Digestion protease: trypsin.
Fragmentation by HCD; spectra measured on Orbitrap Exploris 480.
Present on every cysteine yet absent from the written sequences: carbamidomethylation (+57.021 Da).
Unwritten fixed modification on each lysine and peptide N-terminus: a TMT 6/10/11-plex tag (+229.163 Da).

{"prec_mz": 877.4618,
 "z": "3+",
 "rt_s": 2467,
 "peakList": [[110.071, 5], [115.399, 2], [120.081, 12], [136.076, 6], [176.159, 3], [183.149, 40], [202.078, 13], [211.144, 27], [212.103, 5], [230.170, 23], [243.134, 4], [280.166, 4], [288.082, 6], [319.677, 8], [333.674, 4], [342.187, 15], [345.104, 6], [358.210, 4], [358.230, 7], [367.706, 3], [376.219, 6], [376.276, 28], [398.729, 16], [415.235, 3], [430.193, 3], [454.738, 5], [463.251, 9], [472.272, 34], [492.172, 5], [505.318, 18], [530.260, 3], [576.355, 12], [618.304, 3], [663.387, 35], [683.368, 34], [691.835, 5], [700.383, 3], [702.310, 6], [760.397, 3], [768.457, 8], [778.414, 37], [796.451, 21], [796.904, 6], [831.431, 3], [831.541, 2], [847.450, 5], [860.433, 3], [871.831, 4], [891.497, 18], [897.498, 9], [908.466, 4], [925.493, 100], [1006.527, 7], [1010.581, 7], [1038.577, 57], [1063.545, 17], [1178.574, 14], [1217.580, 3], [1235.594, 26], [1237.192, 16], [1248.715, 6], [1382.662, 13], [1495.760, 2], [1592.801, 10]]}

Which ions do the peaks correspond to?
imm. F: 120.081
int. IP-CO: 183.149
int. IP: 211.144
int. NP: 212.103
whole tag: 230.170
int. IE: 243.134
y3-NH3++: 280.166
int. N[Deamidated]GD: 288.082
int. GN[Deamidated]GD: 345.104
int. PIF: 358.210
b1+: 358.230
y1+: 376.276
int. PIFG: 415.235
b2+: 472.272
y2+: 505.318
int. PIFGN[Deamidated]: 530.260
y3+: 576.355
y10++: 618.304
y4+: 663.387
b4+: 683.368
y11++: 691.835
y5-H2O+: 760.397
a5+: 768.457
y5+: 778.414
b5+: 796.451
y13++: 796.904
y6+: 891.497
a6+: 897.498
b6-NH3+: 908.466
b6+: 925.493
y7+: 1006.527
a7+: 1010.581
b7+: 1038.577
y8+: 1063.545
y9+: 1178.574
y10-H2O+: 1217.580
y10+: 1235.594
b9+: 1248.715
y11+: 1382.662
y12+: 1495.760
y13+: 1592.801

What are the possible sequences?
1. QNPNIEIPIFGN[Deamidated]GDIDSAEK 0.99